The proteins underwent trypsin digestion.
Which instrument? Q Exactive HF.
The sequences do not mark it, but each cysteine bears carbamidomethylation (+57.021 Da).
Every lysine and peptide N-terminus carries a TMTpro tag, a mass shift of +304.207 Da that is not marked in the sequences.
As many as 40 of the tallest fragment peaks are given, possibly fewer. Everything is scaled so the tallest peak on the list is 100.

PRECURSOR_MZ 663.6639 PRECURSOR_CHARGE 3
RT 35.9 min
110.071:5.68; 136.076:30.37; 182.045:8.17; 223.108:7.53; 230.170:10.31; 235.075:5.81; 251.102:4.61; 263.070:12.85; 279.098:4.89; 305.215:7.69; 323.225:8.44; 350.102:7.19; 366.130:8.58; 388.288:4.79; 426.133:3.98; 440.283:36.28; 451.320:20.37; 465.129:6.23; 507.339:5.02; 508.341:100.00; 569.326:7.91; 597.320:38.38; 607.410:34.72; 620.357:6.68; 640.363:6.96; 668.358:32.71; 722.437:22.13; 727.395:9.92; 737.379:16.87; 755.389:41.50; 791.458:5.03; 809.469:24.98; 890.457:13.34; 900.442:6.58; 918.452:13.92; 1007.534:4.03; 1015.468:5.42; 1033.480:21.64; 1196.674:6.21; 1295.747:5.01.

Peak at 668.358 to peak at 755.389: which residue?
A gap of 87.031 fits serine (S), residue mass 87.032.

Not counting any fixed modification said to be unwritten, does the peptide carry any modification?
Modified: yes (oxidation on M7).

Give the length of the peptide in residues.
A total of 12 residues.

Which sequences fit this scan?
YEASYDM(ox)SDVGK (confidence 0.99)

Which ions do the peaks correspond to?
{"y1": 451.32, "y2": 508.34, "y3": 607.41, "y4": 722.44, "y5": 809.47, "b2": 597.32, "b3": 668.36, "b4": 755.39, "b5": 918.45, "b6": 1033.48, "y5-H2O": 791.46, "y7-CH4SO": 1007.53, "b4-H2O": 737.38, "b5-H2O": 900.44, "b6-H2O": 1015.47, "a1": 440.28, "a2": 569.33, "a3": 640.36, "a4": 727.40, "a5": 890.46, "int(SY-CO)": 223.11, "int(M(ox)S)": 235.08, "int(SY)": 251.10, "int(DM(ox))": 263.07, "int(YD)": 279.10, "int(DM(ox)S)": 350.10, "int(SYD)": 366.13, "int(YDM(ox))": 426.13, "int(DM(ox)SD)": 465.13, "immonium Y": 136.08, "tag ion": 305.22}

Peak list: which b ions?
b2, b3, b4, b5 and b6.

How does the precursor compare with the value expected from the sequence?
The deviation from the calculated m/z of 663.6637 is +0.2 ppm.